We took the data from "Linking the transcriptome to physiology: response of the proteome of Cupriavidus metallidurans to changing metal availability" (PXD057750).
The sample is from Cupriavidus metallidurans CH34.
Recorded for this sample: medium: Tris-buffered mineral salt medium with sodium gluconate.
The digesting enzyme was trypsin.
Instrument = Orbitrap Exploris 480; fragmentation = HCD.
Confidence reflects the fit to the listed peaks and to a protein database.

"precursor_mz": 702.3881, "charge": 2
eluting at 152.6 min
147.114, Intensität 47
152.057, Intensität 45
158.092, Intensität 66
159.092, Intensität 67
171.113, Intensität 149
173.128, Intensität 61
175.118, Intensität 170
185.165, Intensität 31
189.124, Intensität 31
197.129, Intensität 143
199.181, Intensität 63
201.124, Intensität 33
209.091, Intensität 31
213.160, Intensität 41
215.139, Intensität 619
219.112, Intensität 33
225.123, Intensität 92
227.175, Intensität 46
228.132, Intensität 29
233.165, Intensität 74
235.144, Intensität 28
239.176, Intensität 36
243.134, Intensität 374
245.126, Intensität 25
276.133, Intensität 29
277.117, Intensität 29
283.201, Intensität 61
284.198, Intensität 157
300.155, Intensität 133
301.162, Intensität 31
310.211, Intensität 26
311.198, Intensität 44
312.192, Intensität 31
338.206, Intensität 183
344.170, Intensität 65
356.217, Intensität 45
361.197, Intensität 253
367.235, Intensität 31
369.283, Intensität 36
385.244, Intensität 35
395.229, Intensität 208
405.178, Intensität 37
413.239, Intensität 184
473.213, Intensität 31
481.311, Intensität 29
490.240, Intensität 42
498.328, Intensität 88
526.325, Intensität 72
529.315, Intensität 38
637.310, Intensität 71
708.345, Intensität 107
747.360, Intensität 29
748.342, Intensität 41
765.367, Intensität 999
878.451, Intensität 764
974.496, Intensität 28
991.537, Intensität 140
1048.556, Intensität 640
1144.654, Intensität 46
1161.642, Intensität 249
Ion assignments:
- y1+ +R, 175.118
- y2+ +W, 361.197
- y3+ +E, 490.240
- y4+ +F, 637.310
- y5+ +A, 708.345
- y6+ +G, 765.367
- y7+ +I, 878.451
- y8+ +L, 991.537
- y9+ +G, 1048.556
- y10+ +L, 1161.642
- b2+ +EL, 243.134
- b3+ +L, 356.217
- b4+ +G, 413.239
- b5+ +L, 526.325
- y1-NH3+, 158.092
- y2-NH3+, 344.170
- y3-NH3+, 473.213
- y6-H2O+, 747.360
- y6-NH3+, 748.342
- b2-H2O+, 225.123
- b3-H2O+, 338.206
- b4-H2O+, 395.229
- a2+, 215.139
- a4+, 385.244
- a5+, 498.328
- internal LG, 171.113
- internal LL-CO, 199.181
- internal AF, 219.112
- internal LL, 227.175
- internal GAF, 276.133
- internal FE, 277.117
- internal LLG, 284.198
- internal GAFE, 405.178
- imm W, 159.092
Proposed sequence: ELLGLIGAFEWR
Probability: 99%
Mods: none | Calculated mass: 1402.7609 Da | Intensity explained: 84% | Bonds covered: 10 of 11 | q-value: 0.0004 | Source protein: Methylase of polypeptide chain release factors (hemK1, Q1LJI4) | Position in protein: 151-162 | Taxon: Cupriavidus metallidurans | Observed mass: 1402.762 Da | Residues whose order the peaks leave open: E1-L2